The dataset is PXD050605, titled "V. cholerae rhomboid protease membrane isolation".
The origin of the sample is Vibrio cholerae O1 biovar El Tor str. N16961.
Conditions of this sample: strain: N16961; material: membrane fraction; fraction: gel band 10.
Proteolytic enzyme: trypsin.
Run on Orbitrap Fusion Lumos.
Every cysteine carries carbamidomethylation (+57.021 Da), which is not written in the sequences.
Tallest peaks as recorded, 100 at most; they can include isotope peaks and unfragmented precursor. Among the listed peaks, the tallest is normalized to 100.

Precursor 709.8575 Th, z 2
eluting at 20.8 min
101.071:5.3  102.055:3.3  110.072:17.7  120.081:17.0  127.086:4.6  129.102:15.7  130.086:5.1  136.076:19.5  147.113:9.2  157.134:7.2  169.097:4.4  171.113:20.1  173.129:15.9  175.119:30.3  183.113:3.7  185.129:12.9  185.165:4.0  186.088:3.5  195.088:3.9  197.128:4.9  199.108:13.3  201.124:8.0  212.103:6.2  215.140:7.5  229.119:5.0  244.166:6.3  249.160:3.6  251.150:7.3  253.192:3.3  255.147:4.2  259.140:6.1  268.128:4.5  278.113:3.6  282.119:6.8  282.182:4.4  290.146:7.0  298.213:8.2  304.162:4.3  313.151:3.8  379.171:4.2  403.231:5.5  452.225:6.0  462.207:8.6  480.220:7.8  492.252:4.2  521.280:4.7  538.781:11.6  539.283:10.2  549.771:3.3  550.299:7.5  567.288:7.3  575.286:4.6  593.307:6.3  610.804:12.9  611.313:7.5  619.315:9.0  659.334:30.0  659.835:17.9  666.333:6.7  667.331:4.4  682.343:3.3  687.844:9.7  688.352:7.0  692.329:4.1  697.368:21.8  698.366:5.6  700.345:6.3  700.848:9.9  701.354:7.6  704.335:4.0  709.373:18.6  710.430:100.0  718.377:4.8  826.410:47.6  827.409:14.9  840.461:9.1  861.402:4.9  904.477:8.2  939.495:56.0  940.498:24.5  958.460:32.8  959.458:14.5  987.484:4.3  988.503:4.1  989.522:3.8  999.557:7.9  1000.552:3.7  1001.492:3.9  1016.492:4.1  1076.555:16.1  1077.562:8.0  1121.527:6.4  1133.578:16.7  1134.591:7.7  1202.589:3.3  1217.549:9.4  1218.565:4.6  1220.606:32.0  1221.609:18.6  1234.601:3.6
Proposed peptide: TPSGHLEFFVER (0.99)
PTMs: none
Calculated monoisotopic mass: 1417.6990 Da
Share of listed intensity explained: 54%
Bonds covered: 11 of 11
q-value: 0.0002
Taxon: Vibrio cholerae
Measured neutral mass: 1417.700 Da
Order taken from the database: none
Matched peaks: 175.12 (y1); 304.16 (y2); 403.23 (y3); 550.30 (y4); 697.37 (y5); 826.41 (y6); 939.50 (y7); 1076.56 (y8); 538.78 (y8++); 1133.58 (y9); 567.29 (y9++); 1220.61 (y10); 610.80 (y10++); 659.33 (y11++); 199.11 (b2); 480.22 (b5); 593.31 (b6); 1016.49 (b9); 1202.59 (y10-H2O); 268.13 (b3-H2O); 462.21 (b5-H2O); 704.34 (b7-H2O); 171.11 (a2); 452.23 (a5); 700.85 (p-H2O++); 195.09 (int(GH)); 201.12 (int(VE-CO)); 229.12 (int(VE)); 251.15 (int(HL)); 282.12 (int(SGH)); 379.17 (int(PSGH)); 102.06 (imm. E); 110.07 (imm. H); 120.08 (imm. F); 539.28 (y8++ 13C); 659.84 (y11++ 13C); 698.37 (y5 13C); 701.35 (p-H2O++ 13C); 827.41 (y6 13C); 940.50 (y7 13C); 1077.56 (y8 13C); 1134.59 (y9 13C); 1221.61 (y10 13C)